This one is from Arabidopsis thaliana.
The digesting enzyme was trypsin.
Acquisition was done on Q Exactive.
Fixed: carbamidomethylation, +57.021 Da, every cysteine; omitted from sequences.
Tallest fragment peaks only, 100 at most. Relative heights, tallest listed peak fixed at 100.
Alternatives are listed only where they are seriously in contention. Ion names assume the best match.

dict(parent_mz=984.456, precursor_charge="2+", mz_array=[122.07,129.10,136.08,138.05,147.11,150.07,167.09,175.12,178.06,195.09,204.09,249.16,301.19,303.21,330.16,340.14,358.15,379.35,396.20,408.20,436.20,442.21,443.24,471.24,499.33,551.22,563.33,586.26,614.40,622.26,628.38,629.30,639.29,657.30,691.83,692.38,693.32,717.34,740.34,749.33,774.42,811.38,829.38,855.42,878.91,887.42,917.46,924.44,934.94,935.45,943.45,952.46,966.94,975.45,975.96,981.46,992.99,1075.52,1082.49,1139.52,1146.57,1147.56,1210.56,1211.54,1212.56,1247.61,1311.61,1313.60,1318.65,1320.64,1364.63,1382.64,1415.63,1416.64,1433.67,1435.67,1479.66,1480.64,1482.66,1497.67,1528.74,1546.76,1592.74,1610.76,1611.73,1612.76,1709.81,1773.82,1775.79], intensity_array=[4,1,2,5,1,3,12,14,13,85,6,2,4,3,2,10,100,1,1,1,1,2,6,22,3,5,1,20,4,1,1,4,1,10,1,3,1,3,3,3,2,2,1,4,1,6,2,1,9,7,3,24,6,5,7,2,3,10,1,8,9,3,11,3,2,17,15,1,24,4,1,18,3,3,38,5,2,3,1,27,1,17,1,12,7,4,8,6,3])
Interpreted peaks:
mz,ion
175.12,y1
303.21,y2
563.33,y4
692.38,y5
981.46,y7
1082.49,y8
1139.52,y9
1210.56,y10
1311.61,y11
1382.64,y12
691.83,y12^2
1497.67,y13
749.33,y13^2
1610.76,y14
1773.82,y15
887.42,y15^2
195.09,b2
358.15,b3
471.24,b4
586.26,b5
657.30,b6
829.38,b8
499.33,y4-CH4SO
628.38,y5-CH4SO
917.46,y7-CH4SO
1075.52,y9-CH4SO
1146.57,y10-CH4SO
1247.61,y11-CH4SO
1318.65,y12-CH4SO
1364.63,y12-H2O
1433.67,y13-CH4SO
1479.66,y13-H2O
1480.64,y13-NH3
717.34,y13-CH4SO^2
1546.76,y14-CH4SO
1592.74,y14-H2O
855.42,y15-CH4SO^2
878.91,y15-NH3^2
340.14,b3-H2O
639.29,b6-H2O
740.34,b7-H2O
811.38,b8-H2O
1775.79,b16-H2O
167.09,a2
330.16,a3
443.24,a4
629.30,a6
952.46,parent-CH4SO^2
975.45,parent-H2O^2
975.96,parent-NH3^2
136.08,Y immonium
Top hit: GHYLN(+0.98)ATAGTCEEM(+15.99)IKR
How sure: weak, 50%
Alternative assignments: GHYLN(+0.98)ATAGTCEEM(+15.99)LKR [weak, 50%]
Leucine and isoleucine cannot be told apart here.
Observed mass: 1966.897 Da